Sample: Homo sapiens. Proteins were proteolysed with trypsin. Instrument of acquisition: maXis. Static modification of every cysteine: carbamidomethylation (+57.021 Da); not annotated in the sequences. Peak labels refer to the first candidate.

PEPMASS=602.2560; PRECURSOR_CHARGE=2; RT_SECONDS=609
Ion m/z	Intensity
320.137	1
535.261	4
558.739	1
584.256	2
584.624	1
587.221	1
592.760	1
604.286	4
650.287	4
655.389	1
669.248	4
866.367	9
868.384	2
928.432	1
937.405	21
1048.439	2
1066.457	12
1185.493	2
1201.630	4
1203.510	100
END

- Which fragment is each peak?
  535.261 y4; 650.287 y5 +D; 866.367 y7 +SE; 937.405 y8 +A; 1066.457 y9 +E; 669.248 b6; 1048.439 y9-H2O; 320.137 b3-H2O; 1203.510 parent

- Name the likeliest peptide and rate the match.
  1) HEASEDCISR - high

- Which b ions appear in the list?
  b6.